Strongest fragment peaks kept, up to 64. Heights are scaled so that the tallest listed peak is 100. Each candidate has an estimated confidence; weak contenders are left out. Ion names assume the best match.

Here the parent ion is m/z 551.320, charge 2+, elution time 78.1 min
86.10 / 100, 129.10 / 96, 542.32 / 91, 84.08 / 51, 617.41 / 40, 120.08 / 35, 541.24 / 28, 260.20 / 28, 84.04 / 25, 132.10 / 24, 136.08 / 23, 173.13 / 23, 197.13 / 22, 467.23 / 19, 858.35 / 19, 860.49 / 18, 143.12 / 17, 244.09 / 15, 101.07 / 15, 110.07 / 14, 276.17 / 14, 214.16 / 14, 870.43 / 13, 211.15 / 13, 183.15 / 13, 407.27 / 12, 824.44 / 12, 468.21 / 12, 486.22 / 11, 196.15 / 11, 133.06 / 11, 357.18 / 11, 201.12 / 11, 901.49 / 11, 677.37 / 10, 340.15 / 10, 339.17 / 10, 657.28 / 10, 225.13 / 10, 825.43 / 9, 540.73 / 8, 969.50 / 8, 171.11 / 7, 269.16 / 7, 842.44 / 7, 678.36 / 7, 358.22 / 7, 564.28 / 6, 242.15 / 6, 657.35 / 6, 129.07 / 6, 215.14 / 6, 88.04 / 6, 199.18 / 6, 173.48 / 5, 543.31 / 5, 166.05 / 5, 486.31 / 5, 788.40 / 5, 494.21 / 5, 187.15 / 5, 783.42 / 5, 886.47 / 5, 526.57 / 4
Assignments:
  132.10 y_1+ +L
  260.20 y_2+ +K
  407.27 y_3+ +F
  617.41 y_5+ +PL
  860.49 y_7+ +DQ
  242.15 b_2+ +QL
  357.18 b_3+ +D
  842.44 b_7+
  225.13 b_2-NH3+
  339.17 b_3-H2O+
  340.15 b_3-NH3+
  467.23 b_4-H2O+
  468.21 b_4-NH3+
  564.28 b_5-H2O+
  677.37 b_6-H2O+
  678.36 b_6-NH3+
  824.44 b_7-H2O+
  825.43 b_7-NH3+
  101.07 a_1+
  214.16 a_2+
  542.32 precursor-H2O++
  183.15 internal PL-CO
  211.15 internal PL
  244.09 internal DQ
  276.17 internal FK
  358.22 internal PLF
  486.31 internal PLFK
  84.04 Imm-Q-NH3
  84.08 Imm-K-NH3
  86.10 Imm-L/I
  88.04 Imm-D
  120.08 Imm-F
Candidate: QLDQPLFKL (0.99)
Mods: none | Calculated mass: 1100.6230 Da | Share of listed intensity explained: 61% | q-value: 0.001 | From protein: Tetratricopeptide repeat protein 28 (TTC28, Q96AY4) | Position in protein: 2280-2288 | Species: Homo sapiens

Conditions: Organism(s): Homo sapiens. Experimental condition: run type: fraction series; strain: SK-N-MC expressing HLA-A*02:01; material: cells; health: Ewing sarcoma; treatment: interferon gamma; dose: 100 IU/mL; time: 24 h; extract: HLA class I peptides (bb7.2 immunoprecipitation); fraction: 9. These are peptides measured without any protease digest. Tandem mass spectra were obtained on Orbitrap Fusion by means of HCD fragmentation.